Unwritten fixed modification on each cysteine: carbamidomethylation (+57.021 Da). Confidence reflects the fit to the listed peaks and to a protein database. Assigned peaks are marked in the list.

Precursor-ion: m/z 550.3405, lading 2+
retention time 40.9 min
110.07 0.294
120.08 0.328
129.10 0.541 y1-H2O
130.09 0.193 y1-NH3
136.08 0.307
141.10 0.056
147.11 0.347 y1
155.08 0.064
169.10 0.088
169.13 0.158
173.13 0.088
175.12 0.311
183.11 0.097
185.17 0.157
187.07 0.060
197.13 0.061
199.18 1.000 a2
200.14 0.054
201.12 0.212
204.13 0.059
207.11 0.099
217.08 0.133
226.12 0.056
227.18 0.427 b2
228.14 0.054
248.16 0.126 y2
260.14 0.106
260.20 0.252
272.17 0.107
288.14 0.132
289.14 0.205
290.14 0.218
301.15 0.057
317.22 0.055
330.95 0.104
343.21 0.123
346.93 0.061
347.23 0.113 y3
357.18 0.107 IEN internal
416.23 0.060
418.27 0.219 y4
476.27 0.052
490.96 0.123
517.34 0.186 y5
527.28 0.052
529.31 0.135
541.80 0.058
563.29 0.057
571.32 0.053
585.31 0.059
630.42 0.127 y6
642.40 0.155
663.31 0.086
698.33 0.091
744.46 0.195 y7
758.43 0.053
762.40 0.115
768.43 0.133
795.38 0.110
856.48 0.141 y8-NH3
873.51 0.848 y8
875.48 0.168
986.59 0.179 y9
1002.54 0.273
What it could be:
- IIENIVAVTK, 99%
Molecular formula: C50H90N12O15; Precursor mass error: +1.4 ppm; Intensity explained: 44%; Cleavages seen: 9 of 9; Observed mass: 1098.666 Da

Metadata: Biological source: Homo sapiens. Fragmentation method: HCD.